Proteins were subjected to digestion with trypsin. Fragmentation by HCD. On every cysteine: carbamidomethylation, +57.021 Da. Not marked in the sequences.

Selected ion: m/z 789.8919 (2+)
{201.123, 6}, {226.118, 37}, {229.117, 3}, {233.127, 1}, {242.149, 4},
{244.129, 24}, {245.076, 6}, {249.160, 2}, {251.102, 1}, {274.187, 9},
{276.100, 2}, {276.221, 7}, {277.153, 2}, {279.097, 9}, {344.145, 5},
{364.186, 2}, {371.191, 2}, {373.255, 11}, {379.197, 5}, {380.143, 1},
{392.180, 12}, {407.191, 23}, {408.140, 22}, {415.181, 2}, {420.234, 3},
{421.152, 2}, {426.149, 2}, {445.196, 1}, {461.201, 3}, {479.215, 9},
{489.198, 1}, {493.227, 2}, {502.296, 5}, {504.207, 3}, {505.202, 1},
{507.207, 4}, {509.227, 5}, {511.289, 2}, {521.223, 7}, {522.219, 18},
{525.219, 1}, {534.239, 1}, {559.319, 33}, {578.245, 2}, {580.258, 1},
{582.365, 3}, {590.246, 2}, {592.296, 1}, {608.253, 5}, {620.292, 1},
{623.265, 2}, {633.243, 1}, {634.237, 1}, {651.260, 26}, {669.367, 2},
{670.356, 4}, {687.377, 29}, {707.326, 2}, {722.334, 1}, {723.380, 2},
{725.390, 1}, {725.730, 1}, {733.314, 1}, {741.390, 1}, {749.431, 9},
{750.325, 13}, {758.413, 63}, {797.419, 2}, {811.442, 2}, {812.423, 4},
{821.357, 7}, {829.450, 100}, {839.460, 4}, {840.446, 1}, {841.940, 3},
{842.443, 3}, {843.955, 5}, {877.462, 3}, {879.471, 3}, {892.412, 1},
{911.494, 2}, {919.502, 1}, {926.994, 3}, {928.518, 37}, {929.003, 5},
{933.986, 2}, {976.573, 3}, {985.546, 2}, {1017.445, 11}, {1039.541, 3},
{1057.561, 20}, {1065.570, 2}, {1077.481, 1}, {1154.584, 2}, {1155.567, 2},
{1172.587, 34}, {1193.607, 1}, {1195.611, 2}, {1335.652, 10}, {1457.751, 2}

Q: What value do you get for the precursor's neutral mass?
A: A neutral mass of 1577.769 Da follows from (m/z − 1.00728) × 2.

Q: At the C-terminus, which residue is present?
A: Arginine, R.

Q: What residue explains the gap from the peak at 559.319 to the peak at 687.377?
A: The match is glutamine (Q): gap 128.058, residue mass 128.059.

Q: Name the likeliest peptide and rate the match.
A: [Carbamyl]-SLYDEVAAQGEVVR
Estimated probability: 99%
Also possible: none found

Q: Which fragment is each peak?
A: internal EV-CO (201.123), b2-H2O (226.118), internal EV (229.117), internal VAA (242.149), b2 (244.129), internal DE (245.076), internal LY-CO (249.160), internal YD-CO (251.102), y2 (274.187), internal LY (277.153), internal YD (279.097), internal DEV (344.145), internal EVAA (371.191), y3 (373.255), a3 (379.197), internal LYD (392.180), b3 (407.191), internal YDE (408.140), internal DEVA (415.181), y4 (502.296), b4-H2O (504.207), internal YDEV (507.207), internal LYDE (521.223), b4 (522.219), y5 (559.319), a5 (623.265), b5 (651.260), y6-H2O (669.367), y6-NH3 (670.356), y6 (687.377), a6 (722.334), y7-NH3 (741.390), b6 (750.325), y7 (758.413), y8-H2O (811.442), y8-NH3 (812.423), y8 (829.450), y9-NH3 (911.494), y9 (928.518), y10-H2O (1039.541), y10 (1057.561), b10 (1077.481), y11-H2O (1154.584), y11-NH3 (1155.567), y11 (1172.587), y12 (1335.652)

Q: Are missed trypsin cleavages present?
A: None.